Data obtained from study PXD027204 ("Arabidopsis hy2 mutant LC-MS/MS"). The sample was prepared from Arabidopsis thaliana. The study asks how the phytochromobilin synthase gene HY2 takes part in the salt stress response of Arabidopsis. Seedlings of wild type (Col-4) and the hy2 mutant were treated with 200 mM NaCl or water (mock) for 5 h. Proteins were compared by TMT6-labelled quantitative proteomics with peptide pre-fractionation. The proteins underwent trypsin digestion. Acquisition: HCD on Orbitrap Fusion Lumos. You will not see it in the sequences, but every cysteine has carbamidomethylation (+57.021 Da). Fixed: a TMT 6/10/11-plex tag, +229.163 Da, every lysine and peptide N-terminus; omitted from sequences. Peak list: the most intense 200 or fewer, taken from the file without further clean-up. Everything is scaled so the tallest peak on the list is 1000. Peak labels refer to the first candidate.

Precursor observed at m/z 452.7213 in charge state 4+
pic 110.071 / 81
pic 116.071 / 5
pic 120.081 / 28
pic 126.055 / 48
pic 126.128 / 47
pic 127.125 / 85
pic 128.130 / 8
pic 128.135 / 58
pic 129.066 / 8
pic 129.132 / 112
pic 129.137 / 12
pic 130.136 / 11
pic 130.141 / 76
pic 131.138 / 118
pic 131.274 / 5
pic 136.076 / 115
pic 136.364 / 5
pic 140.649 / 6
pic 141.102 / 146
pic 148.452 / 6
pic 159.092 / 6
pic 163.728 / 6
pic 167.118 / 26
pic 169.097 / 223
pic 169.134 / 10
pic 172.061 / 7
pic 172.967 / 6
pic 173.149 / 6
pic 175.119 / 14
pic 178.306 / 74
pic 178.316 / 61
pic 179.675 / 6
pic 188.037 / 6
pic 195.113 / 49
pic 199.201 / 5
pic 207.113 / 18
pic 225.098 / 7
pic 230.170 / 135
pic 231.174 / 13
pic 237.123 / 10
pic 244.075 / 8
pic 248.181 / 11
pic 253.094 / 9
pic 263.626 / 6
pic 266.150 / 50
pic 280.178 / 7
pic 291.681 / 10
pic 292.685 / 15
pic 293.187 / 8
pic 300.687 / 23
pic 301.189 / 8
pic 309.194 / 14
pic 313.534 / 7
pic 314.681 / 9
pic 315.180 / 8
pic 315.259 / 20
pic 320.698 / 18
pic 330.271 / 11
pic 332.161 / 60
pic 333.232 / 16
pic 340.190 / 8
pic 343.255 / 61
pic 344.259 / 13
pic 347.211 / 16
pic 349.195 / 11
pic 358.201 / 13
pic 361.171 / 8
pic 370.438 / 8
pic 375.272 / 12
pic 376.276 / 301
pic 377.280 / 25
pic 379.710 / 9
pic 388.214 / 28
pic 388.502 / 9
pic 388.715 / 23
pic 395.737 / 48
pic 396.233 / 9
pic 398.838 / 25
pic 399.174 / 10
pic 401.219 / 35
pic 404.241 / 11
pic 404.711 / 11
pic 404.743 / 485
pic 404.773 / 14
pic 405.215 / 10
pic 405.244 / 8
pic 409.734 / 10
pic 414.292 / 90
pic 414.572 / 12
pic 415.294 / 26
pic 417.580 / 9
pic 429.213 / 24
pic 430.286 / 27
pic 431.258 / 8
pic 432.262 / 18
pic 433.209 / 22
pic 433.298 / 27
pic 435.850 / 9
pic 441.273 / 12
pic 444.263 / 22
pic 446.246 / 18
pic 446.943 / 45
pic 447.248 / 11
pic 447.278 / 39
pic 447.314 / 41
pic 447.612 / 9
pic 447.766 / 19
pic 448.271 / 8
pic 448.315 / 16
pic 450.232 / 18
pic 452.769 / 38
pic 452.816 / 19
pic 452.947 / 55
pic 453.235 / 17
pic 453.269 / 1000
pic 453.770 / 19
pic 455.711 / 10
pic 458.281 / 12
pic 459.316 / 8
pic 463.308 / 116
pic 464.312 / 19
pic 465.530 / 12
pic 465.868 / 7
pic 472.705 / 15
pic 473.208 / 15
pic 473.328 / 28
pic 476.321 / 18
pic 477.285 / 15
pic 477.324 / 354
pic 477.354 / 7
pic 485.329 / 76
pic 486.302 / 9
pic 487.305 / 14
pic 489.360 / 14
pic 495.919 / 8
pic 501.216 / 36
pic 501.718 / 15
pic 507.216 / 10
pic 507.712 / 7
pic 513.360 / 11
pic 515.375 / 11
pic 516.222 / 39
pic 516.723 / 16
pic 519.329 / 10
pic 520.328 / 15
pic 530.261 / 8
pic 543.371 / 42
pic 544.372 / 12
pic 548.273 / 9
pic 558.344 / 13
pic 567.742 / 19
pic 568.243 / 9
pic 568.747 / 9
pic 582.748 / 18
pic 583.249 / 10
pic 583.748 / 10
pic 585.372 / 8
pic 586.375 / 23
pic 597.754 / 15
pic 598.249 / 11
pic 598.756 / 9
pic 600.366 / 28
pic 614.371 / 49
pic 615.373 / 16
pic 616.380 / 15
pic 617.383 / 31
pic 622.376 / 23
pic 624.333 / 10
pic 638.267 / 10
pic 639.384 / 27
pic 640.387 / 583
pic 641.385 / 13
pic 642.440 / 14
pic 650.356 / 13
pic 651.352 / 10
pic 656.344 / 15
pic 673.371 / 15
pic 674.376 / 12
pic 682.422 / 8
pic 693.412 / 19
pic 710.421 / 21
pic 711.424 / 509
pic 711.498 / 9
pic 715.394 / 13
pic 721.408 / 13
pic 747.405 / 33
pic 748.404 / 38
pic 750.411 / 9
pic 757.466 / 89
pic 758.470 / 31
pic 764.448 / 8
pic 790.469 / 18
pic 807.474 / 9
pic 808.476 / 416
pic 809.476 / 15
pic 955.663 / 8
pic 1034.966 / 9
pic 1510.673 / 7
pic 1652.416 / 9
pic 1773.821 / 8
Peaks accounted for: 376.276 (y1 +K) | 433.298 (y2 +G) | 520.328 (y3 +S) | 617.383 (y4 +P) | 309.194 (y4^2+) | 472.705 (y6^2+ +E[+37.9469]C) | 516.222 (y7^2+ +S) | 597.754 (y8^2+ +Y) | 343.255 (b1 +I) | 414.292 (b2 +A) | 485.329 (b3 +A) | 614.371 (b4 +E) | 507.216 (y7-18^2+) | 315.259 (a1) | 586.375 (a4) | 136.076 (Imm-Y) | 230.170 (tag ion) | 126.128 (reporter) | 127.125 (reporter) | 128.130 (reporter) | 128.135 (reporter) | 129.132 (reporter) | 129.137 (reporter) | 130.136 (reporter) | 130.141 (reporter) | 131.138 (reporter) | 231.174 (tag ion M+1) | 344.259 (b1 M+1) | 377.280 (y1 M+1) | 415.294 (b2 M+1) | 473.208 (y6^2+ M+1) | 516.723 (y7^2+ M+1) | 615.373 (b4 M+1)
Top candidate: IAAEYSECPSGK plus a calcium ion in place of two protons (+37.947 Da), site not determined
Match confidence: 90%
Source protein: Peptidyl-prolyl cis-trans isomerase (At1g26550, A0A178WE75)
Position in protein: 82-93
Protein's organism: Arabidopsis thaliana
Observed mass: 1806.856 Da